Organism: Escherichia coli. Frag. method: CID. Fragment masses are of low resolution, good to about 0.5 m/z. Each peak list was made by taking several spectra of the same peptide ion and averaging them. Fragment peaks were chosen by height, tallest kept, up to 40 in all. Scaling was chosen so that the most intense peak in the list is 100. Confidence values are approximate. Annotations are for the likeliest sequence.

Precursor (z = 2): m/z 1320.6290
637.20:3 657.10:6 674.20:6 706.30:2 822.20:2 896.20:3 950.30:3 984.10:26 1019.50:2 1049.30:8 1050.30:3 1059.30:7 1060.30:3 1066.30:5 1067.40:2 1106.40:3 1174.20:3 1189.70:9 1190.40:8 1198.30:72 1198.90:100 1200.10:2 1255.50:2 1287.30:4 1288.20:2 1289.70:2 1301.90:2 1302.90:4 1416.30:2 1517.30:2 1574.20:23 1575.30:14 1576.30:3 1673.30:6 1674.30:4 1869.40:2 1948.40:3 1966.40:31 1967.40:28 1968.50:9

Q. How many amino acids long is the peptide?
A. Number of residues: 25.

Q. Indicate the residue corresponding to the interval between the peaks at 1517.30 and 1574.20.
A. The gap amounts to 56.90; the matching residue is glycine (G) at residue mass 57.02.

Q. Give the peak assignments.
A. y7 (637.20); y9 +MQ (896.20); y10 +Y (1059.30); y11 +D (1174.20); y12 +L (1287.30); y13 +E (1416.30); y14 +T (1517.30); y15 +G (1574.20); y19++ (984.10); y20++ +A (1019.50); y23++ +PFN (1198.90); b6 (674.20); b10 (1066.30); y23-H2O++ (1189.70); b6-NH3 (657.10); b9-NH3 (950.30); b10-NH3 (1049.30); b11-NH3 (1106.40); b10-NH3 isotope (1050.30); y10 isotope (1060.30); b10 isotope (1067.40); y12 isotope (1288.20); y15 isotope (1575.30)

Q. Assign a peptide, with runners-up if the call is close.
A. MIPFNAPPVVGTELDYMQSAMGSGK, 0.99

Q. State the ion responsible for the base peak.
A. m/z 1198.90 is identified as y23++, representing the last 23 residues (PFNAPPVVGTELDYMQSAMGSGK), charge 2+.

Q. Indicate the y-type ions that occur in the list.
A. y7, y9, y10, y11, y12, y13, y14, y15, y19, y20 and y23.

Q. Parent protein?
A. dTDP-4-amino-4,6-dideoxygalactose transaminase (wecE, P27833), residues 1 to 25.

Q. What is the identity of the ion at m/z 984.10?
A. That peak, m/z 984.10, is y19++: the last 19 residues (PPVVGTELDYMQSAMGSGK), charge 2+.